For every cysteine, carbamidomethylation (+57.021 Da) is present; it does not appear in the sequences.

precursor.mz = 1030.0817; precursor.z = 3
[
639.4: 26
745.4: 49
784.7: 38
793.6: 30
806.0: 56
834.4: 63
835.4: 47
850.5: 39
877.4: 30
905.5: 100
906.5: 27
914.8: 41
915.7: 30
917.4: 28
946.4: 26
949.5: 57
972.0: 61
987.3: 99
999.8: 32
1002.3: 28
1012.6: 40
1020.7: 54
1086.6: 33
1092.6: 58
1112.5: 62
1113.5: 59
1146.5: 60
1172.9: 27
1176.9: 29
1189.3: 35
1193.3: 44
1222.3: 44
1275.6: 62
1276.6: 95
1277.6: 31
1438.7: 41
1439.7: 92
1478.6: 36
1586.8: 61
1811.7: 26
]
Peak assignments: 639.4 = y10++, 745.4 = y6, 806.0 = y13++, 905.5 = y7, 917.4 = b7, 972.0 = y16++, 1086.6 = y18++, 1092.6 = b18++, 1146.5 = b9, 1172.9 = b19++, 1222.3 = y20++, 1277.6 = y10, 1478.6 = b12, 1811.7 = b15
Hits:
  AWLCDRDNDCGDMSDEKDCPTQPFR [highly likely]
Chemical formula: C124H186N38O47S4
Error: +0.6 ppm
Matched intensity: 34%
Bonds covered: 7 of 24
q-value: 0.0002
From protein: Low-density lipoprotein receptor-related protein 2 (LRP2, P98164)
Residues whose order the peaks leave open: A1-D5, R6-D7, N8-D9, C10-D12, M13-D15, E16-D18, P20-R25

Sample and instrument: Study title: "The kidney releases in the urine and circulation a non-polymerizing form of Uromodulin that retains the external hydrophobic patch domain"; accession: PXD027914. The sample was prepared from Homo sapiens. Sample details: method: Orbitrap Fusion Lumos, trypsin digest, CID. Digestion was done with trypsin. Fragmentation method: CID. MS2 resolution: low (0.5 m/z tolerance).